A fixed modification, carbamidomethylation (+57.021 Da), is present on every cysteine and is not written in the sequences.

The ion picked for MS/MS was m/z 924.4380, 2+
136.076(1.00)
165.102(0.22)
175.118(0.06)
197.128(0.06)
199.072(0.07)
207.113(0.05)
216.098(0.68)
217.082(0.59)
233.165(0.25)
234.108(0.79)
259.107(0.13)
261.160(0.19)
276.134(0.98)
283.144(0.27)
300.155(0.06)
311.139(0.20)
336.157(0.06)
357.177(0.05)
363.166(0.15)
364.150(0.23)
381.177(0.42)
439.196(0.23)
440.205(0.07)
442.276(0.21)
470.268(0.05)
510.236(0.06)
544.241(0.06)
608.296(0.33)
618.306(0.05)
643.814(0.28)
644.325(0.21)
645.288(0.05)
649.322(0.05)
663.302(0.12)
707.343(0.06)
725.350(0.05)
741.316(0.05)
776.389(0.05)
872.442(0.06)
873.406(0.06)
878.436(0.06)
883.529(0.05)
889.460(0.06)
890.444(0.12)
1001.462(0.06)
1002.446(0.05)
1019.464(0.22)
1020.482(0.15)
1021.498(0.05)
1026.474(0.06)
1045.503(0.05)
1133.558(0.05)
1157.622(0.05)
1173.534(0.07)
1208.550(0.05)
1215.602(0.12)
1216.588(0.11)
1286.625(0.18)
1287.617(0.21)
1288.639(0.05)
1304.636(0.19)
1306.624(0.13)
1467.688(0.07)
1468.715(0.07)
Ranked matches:
1. FLEGSELNELTAYFQS, 90%
Calculated mass: 1846.8625 Da
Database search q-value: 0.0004
Source protein: Phycobiliprotein ApcE (apcE, Q55544)
Organism: Synechocystis sp.
Neutral mass: 1846.861 Da
Peptide ends: one end was not made by the enzyme
Order not shown by the fragments: F1-L2, E3-E6, N8-E9, L10-A12, Q15-S16
Marked peaks: 136.076 = Imm-Y, 216.098 = y2-H2O, 217.082 = y2-NH3, 233.165 = a2, 234.108 = y2, 261.160 = b2, 276.134 = internal-FQ, 283.144 = internal-YF-CO, 300.155 = internal-LEG, 311.139 = internal-YF, 336.157 = internal-TAY, 357.177 = internal-ELN, 363.166 = y3-H2O, 364.150 = y3-NH3, 381.177 = y3, 439.196 = internal-YFQ, 510.236 = internal-AYFQ, 544.241 = y4, 645.288 = b6-H2O, 663.302 = b6, 776.389 = b7, 873.406 = b8-NH3, 1001.462 = b9-H2O, 1002.446 = b9-NH3, 1019.464 = b9, 1215.602 = b11-H2O, 1216.588 = b11-NH3, 1286.625 = b12-H2O, 1287.617 = b12-NH3, 1304.636 = b12, 1467.688 = b13

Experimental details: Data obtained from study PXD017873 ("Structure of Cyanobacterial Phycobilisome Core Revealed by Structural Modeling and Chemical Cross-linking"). Biological source: Synechocystis sp. PCC 6803 substr. GT-S. Recorded for this sample: treatment: BS3 chemical cross-linking. Digestion protease: trypsin. Source instrument: Q Exactive HF.